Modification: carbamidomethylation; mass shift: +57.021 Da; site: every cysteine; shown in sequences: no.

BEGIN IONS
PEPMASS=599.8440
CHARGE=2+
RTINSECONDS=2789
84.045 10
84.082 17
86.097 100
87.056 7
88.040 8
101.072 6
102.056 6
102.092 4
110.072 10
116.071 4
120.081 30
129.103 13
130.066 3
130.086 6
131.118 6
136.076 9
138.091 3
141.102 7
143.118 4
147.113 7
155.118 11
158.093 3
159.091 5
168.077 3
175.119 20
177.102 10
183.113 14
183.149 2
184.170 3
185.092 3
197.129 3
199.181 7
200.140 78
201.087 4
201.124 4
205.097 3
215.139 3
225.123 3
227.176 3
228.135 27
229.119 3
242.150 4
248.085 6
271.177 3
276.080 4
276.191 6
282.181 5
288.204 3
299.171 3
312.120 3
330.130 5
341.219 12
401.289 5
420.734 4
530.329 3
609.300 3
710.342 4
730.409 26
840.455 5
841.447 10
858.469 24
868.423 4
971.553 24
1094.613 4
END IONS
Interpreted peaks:
* 84.045 = imm(E-H2O)
* 86.097 = imm(L/I)
* 87.056 = a1
* 101.072 = imm(Q)
* 102.056 = imm(E)
* 158.093 = y1-NH3
* 175.119 = y1
* 199.181 = int LL-CO
* 200.140 = a2
* 201.087 = int GE[Methyl]
* 227.176 = int LL
* 228.135 = b2
* 242.150 = int LQ
* 271.177 = y2-NH3
* 288.204 = y2
* 299.171 = int LQG
* 312.120 = int GE[Methyl]E-H2O
* 330.130 = int GE[Methyl]E
* 341.219 = b3
* 401.289 = y3
* 420.734 = y7-H2O++
* 530.329 = y4
* 730.409 = y6
* 840.455 = y7-H2O
* 841.447 = y7-NH3
* 858.469 = y7
* 971.553 = y8
Potential peptides: {"NLLQGE[Methyl]ELLR": "medium", "NLLQGEE[Methyl]LLR": "very low"}
Species: Homo sapiens
Neutral mass: 1197.673 Da

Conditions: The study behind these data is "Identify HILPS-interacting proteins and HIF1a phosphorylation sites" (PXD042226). Sample species: Homo sapiens. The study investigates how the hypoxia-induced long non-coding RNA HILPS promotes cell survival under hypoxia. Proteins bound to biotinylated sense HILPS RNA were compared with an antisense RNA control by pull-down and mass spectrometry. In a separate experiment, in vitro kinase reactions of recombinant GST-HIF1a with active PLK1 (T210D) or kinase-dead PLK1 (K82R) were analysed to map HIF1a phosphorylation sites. Sample conditions: material: in vitro kinase reaction (recombinant GST-HIF1a); treatment: kinase: PLK1 K82R (kinase-dead control). Digested with trypsin. Spectra were recorded on Q Exactive using HCD fragmentation.